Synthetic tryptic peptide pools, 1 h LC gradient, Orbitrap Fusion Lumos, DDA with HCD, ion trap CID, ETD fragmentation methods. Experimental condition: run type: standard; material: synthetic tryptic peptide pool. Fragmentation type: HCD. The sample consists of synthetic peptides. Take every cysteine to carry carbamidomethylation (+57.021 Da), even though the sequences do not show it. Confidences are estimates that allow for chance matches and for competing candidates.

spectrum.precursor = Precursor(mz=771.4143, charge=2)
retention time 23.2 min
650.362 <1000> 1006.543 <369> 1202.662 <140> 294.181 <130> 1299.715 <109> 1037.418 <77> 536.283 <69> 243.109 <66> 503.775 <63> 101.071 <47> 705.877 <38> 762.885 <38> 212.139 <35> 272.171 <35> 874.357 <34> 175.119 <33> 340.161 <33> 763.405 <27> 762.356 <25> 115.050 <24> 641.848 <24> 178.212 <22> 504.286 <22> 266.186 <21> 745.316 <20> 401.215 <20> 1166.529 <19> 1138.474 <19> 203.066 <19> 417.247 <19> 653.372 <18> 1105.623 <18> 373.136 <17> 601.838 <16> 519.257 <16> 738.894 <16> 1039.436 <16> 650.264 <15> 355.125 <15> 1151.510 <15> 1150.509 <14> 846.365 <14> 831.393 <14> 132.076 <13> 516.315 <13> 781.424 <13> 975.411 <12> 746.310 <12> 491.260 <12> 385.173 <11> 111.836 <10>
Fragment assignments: 650.362 y11^2, 1006.543 y8, 1202.662 y10, 294.181 PPV internal, 1299.715 y11, 536.283 b6, 243.109 b3, 503.775 y8^2, 101.071 imm. Q, 705.877 y12-NH3^2, 175.119 y1, 340.161 b4, 115.050 b2, 641.848 y11-NH3^2, 417.247 y3, 653.372 y5, 601.838 y10^2, 519.257 b6-NH3, 516.315 y4, 781.424 y6
Putative peptide: GGQPPVPQQHVLER [99%]
Modified residues: none; Calculated monoisotopic mass: 1540.8110 Da; Mass error: +2.0 ppm; Explained intensity: 77%; Bonds covered: 9 of 13; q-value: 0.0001; Measured neutral mass: 1540.814 Da; Order taken from the database: P5-V6, P7-Q8, L12-E13